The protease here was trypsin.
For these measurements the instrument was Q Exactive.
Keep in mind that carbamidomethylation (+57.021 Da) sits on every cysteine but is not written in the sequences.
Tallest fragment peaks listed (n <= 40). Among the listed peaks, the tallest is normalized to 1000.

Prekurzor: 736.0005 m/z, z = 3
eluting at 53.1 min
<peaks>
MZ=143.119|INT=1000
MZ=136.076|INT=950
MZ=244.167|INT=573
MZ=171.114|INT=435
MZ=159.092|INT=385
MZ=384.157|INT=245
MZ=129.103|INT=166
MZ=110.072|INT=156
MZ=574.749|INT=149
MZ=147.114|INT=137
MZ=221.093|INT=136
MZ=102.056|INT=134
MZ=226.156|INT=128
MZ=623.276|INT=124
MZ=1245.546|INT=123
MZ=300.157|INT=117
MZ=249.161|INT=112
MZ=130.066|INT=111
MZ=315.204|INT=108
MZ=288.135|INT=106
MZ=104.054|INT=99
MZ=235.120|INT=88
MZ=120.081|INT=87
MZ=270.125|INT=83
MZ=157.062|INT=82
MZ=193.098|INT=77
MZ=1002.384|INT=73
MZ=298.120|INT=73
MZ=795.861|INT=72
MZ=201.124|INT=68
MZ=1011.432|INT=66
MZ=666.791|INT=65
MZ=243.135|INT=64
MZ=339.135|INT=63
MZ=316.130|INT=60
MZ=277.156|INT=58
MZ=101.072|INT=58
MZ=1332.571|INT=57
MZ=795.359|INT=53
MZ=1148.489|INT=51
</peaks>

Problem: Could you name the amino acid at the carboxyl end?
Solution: Lysine, symbol K.

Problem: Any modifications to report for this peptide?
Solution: None to report.

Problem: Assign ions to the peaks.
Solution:
ion	m/z
y1 +K	147.114
y2 +P	244.167
y3 +A	315.204
y9	1011.432
y10 +H	1148.489
y10²⁺	574.749
y11 +P	1245.546
y11²⁺	623.276
y12 +S	1332.571
y12²⁺	666.791
y15²⁺ +GSI	795.359
b2 +GI	171.114
b3 +E	300.157
y1-H2O	129.103
y2-H2O	226.156
a2	143.119
int. SI	201.124
int. PH	235.120
int. IE	243.135
int. EW-CO	288.135
int. EW-H2O	298.120
int. EW	316.130
E immonium	102.056
M immonium	104.054
H immonium	110.072
Y immonium	136.076
W immonium	159.092
y15²⁺ iso1	795.861

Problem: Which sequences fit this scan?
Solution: GIEWMGSISPHDDDTSYAPK (prob. 0.99)

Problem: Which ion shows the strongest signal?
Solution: The ion at m/z 143.119 is a2, corresponding to the first 2 residues (GI), charge 1+, minus CO.

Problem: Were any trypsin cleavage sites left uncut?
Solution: It has none.

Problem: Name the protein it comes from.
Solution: Ig-like domain-containing protein (A0A3Q2H306), residues 44 to 63.